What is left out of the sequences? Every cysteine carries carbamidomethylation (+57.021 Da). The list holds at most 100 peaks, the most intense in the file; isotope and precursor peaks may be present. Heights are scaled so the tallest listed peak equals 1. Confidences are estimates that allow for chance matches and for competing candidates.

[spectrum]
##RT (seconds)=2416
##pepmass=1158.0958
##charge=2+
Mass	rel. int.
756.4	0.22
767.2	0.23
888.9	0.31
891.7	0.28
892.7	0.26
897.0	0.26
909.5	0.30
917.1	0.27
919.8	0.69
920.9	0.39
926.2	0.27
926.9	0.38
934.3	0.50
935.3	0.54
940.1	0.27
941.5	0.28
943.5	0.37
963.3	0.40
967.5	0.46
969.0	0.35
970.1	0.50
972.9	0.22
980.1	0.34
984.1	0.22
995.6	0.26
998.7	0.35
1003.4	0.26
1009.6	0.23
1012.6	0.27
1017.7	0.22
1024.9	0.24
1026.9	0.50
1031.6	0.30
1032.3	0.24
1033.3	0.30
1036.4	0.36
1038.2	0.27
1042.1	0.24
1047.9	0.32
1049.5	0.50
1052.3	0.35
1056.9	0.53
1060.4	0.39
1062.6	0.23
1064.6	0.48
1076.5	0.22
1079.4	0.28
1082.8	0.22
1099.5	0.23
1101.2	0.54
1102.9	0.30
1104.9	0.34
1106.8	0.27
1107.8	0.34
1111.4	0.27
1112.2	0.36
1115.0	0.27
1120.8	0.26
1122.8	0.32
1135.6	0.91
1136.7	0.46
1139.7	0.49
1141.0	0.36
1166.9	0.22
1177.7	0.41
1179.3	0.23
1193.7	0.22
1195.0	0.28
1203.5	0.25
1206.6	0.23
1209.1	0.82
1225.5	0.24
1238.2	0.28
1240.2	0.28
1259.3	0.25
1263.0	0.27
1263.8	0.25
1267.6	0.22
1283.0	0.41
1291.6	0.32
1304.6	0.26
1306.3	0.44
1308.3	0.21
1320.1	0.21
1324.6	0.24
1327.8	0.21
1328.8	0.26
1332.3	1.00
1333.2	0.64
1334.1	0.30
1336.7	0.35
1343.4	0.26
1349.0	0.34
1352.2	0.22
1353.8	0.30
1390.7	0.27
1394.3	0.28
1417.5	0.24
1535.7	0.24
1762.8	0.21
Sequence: VAGLLVLNYSDDYHHWLATK (prob. 90%)
PTMs: none
Formula: C108H159N27O30
Monoisotopic mass: 2314.1746 Da
Precursor mass error: +1.0 ppm
Intensity explained: 4%
Backbone bonds with an ion: 3 of 19
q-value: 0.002
From protein: Carbamoyl-phosphate synthase [ammonia], mitochondrial (CPS1, A0A5F5PLR6)
Position in protein: 144-163
Taxon: Equus caballus
Order not fixed by the main ion series: V1-V6, L7-N8, S10-K20
Fragment assignments:
- y12, 1535.7
- y14, 1762.8
- b9, 943.5
- y10-H2O, 1267.6
- b10-H2O, 1012.6

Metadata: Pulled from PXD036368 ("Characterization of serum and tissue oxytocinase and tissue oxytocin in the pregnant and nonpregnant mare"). Organism(s): Equus caballus. Protein cleavage by trypsin. Instrument: Orbitrap Fusion. Fragment masses are of low resolution, good to about 0.5 m/z.